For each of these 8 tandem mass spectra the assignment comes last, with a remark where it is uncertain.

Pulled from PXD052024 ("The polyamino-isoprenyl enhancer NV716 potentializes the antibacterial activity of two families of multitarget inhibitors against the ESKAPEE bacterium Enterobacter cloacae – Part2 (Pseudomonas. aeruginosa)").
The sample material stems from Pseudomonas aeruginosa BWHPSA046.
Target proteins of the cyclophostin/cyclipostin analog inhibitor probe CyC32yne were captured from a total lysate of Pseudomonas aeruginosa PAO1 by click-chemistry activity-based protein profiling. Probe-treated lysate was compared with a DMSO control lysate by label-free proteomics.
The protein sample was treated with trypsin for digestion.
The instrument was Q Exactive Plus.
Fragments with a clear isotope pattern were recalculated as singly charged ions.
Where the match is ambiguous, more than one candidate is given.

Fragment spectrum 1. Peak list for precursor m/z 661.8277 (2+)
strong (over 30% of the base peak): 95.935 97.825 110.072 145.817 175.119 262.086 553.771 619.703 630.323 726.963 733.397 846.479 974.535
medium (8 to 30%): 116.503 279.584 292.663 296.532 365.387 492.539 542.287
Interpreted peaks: 175.12 y1 +R, 733.40 y6, 846.48 y7 +I, 974.54 y8 +Q, 262.09 b2 +M[+15.9949]N
Peptide call: M[+15.9949]NSQITNAK[+43.0058]TR
Probability correct: 80%
Observed mass: 1321.641 Da

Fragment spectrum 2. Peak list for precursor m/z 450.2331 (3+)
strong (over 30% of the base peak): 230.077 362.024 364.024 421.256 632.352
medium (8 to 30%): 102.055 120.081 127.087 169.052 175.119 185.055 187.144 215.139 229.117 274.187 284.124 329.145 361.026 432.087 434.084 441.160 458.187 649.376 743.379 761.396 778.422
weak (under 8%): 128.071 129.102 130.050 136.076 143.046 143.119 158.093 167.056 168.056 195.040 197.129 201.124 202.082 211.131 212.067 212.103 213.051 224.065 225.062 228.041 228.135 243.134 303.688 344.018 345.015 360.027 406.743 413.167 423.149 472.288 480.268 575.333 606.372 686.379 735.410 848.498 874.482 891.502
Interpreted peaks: 175.12 y1 +R, 274.19 y2 +V, 421.26 y3 +F, 211.13 y3^2, 649.38 y5 +GK[+43.0058], 778.42 y6 +E, 891.50 y7 +I, 230.08 b2 +DN, 329.15 b3 +V, 458.19 b4 +E, 158.09 y1-NH3, 575.33 y4-NH3, 632.35 y5-NH3, 761.40 y6-NH3, 874.48 y7-NH3, 212.07 b2-H2O, 213.05 b2-NH3, 441.16 b4-NH3, 202.08 a2, 102.06 imm. E, 120.08 imm. F
Peptide call: DNVEIEGK[+43.0058]FVR
Probability correct: 90%
Species: Pseudomonas aeruginosa
Observed mass: 1347.677 Da

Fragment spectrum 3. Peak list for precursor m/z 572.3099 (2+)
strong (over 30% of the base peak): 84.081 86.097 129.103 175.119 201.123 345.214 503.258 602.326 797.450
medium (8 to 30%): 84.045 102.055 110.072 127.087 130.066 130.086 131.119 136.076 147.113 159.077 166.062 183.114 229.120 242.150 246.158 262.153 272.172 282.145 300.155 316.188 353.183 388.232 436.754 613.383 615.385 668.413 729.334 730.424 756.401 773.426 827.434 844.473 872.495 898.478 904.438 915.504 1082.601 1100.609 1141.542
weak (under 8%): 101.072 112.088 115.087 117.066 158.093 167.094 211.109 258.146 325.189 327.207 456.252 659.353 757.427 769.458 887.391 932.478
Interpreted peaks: 175.12 y1 +R, 246.16 y2 +A, 388.23 y4 +AA, 503.26 y5 +D, 602.33 y6 +V, 773.43 y7 +K[+43.0058], 844.47 y8 +A, 915.50 y9 +A, 229.12 b2 +EV, 300.16 b3 +A, 756.40 b7, 827.43 b8 +A, 898.48 b9 +A, 158.09 y1-NH3, 211.11 b2-H2O, 282.15 b3-H2O, 353.18 b4-H2O, 102.06 a1, 201.12 a2, 242.15 internal VAA, 84.05 imm. E-H2O, 112.09 imm. R-NH3
Peptide call: EVAAK[+43.0058]VDAAAR
Probability correct: 90%
Observed mass: 1142.605 Da

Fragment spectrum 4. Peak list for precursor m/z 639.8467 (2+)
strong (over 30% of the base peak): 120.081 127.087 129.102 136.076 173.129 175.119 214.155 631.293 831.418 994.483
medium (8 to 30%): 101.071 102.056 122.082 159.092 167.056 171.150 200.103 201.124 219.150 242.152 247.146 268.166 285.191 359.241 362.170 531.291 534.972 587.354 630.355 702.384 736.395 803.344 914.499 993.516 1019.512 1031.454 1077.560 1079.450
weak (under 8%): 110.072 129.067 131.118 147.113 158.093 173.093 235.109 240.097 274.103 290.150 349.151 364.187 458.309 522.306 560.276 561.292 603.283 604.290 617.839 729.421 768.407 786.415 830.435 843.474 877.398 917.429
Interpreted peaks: 175.12 y1 +R, 531.29 y5, 630.36 y6 +V, 729.42 y7 +V, 843.47 y8 +N, 914.50 y9 +A, 1077.56 y10 +Y, 201.12 b2 +TV, 364.19 b3 +Y, 158.09 y1-NH3, 786.42 b8-H2O, 173.13 a2, 349.15 internal YAN, 102.06 imm. E, 136.08 imm. Y
Peptide call: TVYANVVGEGLR at M+1
Probability correct: 99%
Species: Pseudomonas aeruginosa
Observed mass: 1277.679 Da (M+1 peak)

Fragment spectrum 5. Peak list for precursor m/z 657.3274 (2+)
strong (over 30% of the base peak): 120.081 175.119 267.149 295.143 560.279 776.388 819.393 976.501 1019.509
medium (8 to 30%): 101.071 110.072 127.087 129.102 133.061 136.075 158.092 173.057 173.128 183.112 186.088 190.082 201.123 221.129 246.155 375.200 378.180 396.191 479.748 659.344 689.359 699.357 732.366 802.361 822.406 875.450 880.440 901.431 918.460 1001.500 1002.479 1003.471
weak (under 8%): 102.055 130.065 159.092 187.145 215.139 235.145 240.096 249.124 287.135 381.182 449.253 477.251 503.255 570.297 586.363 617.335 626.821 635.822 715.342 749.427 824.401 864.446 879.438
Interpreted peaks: 175.12 y1 +R, 246.16 y2 +A, 375.20 y3 +E, 617.34 y5 +AK[+43.0058], 732.37 y6 +D, 819.39 y7 +S, 918.46 y8 +V, 1019.51 y9 +T, 295.14 b2 +FF, 396.19 b3 +T, 158.09 y1-NH3, 715.34 y6-NH3, 802.36 y7-NH3, 901.43 y8-NH3, 1001.50 y9-H2O, 1002.48 y9-NH3, 378.18 b3-H2O, 477.25 b4-H2O, 267.15 a2, 173.13 internal TV-CO, 183.11 internal TV-H2O, 201.12 internal TV, 221.13 internal FT-CO, 249.12 internal FT, 102.06 imm. E, 120.08 imm. F
Peptide call: FFTVSDAK[+43.0058]EAR
Probability correct: 90%
Observed mass: 1312.640 Da

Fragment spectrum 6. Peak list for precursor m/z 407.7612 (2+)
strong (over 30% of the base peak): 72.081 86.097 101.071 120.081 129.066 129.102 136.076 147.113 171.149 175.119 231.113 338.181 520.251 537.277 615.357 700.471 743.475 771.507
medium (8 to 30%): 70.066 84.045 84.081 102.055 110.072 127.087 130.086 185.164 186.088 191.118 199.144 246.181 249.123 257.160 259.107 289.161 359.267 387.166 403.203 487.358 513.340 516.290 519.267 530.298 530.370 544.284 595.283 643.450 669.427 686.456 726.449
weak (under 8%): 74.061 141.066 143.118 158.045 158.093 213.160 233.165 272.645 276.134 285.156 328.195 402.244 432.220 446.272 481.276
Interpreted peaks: 147.11 y1 +K, 246.18 y2 +V, 359.27 y3 +L, 530.37 y4 +K[+43.0058], 686.46 y6 +GV, 743.48 y7 +G, 129.07 b2 +AG, 186.09 b3 +G, 285.16 b4 +V, 129.10 y1-H2O, 130.09 y1-NH3, 513.34 y4-NH3, 669.43 y6-NH3, 726.45 y7-NH3, 101.07 a2, 158.09 a3, 257.16 a4, 328.20 internal GVK[+43.0058], 72.08 imm. V, 84.08 imm. K-NH3, 86.10 imm. L/I
Peptide call: AGGVK[+43.0058]LVK
Probability correct: 90%
Species: Pseudomonas aeruginosa
Observed mass: 813.508 Da

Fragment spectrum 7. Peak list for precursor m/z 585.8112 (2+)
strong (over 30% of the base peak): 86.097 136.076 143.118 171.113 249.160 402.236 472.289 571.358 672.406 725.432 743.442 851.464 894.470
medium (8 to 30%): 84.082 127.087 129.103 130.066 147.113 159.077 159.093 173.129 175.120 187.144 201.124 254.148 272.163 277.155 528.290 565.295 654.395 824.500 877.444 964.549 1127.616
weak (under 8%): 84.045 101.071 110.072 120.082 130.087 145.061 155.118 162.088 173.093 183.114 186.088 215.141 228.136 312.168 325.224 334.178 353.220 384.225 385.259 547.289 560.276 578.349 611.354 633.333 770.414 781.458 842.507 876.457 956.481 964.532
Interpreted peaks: 147.11 y1 +K, 402.24 y4 +PGT, 565.30 y5 +Y, 894.47 y8 +GTK[+43.0058], 277.16 b2 +YL, 334.18 b3 +G, 129.10 y1-H2O, 130.09 y1-NH3, 384.23 y4-H2O, 547.29 y5-H2O, 876.46 y8-H2O, 877.44 y8-NH3, 249.16 a2, 254.15 internal LGT-H2O, 272.16 internal LGT, 84.08 imm. K-NH3, 86.10 imm. L/I, 136.08 imm. Y
Peptide call: YLGTK[+43.0058]YPGTK
Probability correct: 90%
Observed mass: 1169.608 Da

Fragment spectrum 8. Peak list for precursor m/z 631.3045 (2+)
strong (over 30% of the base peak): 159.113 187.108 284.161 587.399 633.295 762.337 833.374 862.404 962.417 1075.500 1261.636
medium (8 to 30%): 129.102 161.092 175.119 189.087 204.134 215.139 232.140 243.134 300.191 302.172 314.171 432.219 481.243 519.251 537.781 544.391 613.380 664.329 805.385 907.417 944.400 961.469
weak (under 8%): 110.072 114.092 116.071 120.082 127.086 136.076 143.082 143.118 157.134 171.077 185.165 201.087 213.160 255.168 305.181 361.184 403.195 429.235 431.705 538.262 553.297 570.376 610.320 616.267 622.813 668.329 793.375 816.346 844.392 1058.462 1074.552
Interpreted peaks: 175.12 y1 +R, 361.18 y2 +E[+57.0215], 432.22 y3 +A, 519.25 y4 +S, 633.30 y5 +N, 762.34 y6 +E, 833.37 y7 +A, 962.42 y8 +E, 1075.50 y9 +L, 187.11 b2 +SV, 300.19 b3 +L, 429.24 b4 +E, 616.27 y5-NH3, 816.35 y7-NH3, 944.40 y8-H2O, 159.11 a2, 185.17 internal VL-CO, 201.09 internal EA, 213.16 internal VL, 215.14 internal LE-CO, 243.13 internal LE, 314.17 internal LEA
Peptide call: SVLEAENSAE[+57.0215]R
Probability correct: 70%
Observed mass: 1260.594 Da